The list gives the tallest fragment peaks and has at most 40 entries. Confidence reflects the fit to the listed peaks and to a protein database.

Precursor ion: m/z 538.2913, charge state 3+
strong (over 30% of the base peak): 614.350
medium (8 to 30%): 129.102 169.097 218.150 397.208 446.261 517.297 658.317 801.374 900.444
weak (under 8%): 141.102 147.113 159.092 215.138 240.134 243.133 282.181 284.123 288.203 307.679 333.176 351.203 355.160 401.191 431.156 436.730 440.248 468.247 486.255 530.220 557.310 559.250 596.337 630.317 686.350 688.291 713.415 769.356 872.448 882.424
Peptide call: IEKWEDVVPALDAK
Reliability: very high
Lower-ranked matches: none found
Mods: none
Monoisotopic mass: 1611.8508 Da
Precursor error: +0.8 ppm
Matched intensity: 87%
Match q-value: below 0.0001
Residues the ladder does not order: I1-E2, K3-W4
Labelled peaks: 147.113 (y1 +K), 218.150 (y2 +A), 333.176 (y3 +D), 446.261 (y4 +L), 517.297 (y5 +A), 614.350 (y6 +P), 307.679 (y6(2+)), 713.415 (y7 +V), 243.133 (b2 +IE), 557.310 (b4 +KW), 686.350 (b5 +E), 801.374 (b6 +D), 401.191 (b6(2+)), 900.444 (b7 +V), 129.102 (y1-18), 596.337 (y6-18), 215.138 (a2), 872.448 (a7), 141.102 (int. PA-28), 169.097 (int. PA), 282.181 (int. PAL), 397.208 (int. PALD), 431.156 (int. WED), 468.247 (int. PALDA), 530.220 (int. WEDV), 559.250 (int. KWED), 159.092 (imm(W))

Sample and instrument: Source species: Sordaria macrospora. Experimental condition: strain: R19027 (wild type); genotype: wild type; genome: PRJNA391581; material: mycelium; time: 7 days; medium: BMM liquid medium; method: trypsin digestion, pH 8. The proteins had been digested by trypsin.